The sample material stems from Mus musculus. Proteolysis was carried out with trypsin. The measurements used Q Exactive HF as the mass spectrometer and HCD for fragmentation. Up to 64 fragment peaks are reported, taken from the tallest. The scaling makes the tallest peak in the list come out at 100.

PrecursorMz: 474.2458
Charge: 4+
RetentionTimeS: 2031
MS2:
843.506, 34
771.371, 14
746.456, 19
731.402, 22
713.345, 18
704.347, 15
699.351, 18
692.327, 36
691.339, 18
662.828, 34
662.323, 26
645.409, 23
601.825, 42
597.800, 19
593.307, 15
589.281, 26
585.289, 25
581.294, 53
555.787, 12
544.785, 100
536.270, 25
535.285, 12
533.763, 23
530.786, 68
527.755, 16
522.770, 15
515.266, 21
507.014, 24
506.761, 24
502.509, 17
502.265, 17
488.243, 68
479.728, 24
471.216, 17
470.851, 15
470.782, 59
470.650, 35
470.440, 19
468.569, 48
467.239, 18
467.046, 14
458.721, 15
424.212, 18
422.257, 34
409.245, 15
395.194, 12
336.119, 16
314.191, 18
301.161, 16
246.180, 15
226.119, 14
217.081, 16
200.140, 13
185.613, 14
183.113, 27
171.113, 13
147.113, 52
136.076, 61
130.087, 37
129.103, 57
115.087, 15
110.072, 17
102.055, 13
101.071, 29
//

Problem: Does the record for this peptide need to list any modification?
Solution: Modifications to report: none.

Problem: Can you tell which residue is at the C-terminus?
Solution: Lysine [K].

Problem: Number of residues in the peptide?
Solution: The peptide has 15 residues.

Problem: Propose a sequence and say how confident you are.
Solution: NYREQRQLPQGDYVK
Match confidence: 99%

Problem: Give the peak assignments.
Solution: 101.071 [imm Q], 102.055 [imm E], 129.103 [y1-H2O+], 130.087 [y1-NH3+], 136.076 [imm Y], 147.113 [y1+], 246.180 [y2+], 336.119 [internal GDY], 395.194 [y7-NH3++], 409.245 [y3+], 424.212 [b6++], 479.728 [b7-NH3++], 488.243 [b7++], 536.270 [b8-NH3++], 544.785 [b8++], 581.294 [y5+], 593.307 [b9++], 691.339 [y6-H2O+], 692.327 [y6-NH3+]

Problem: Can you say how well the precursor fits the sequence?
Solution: +2.5 ppm, based on a calculated m/z of 474.2446.

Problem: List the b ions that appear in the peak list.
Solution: b6, b7, b8 and b9.

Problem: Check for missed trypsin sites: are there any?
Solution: 2 missed, following R3 and R6.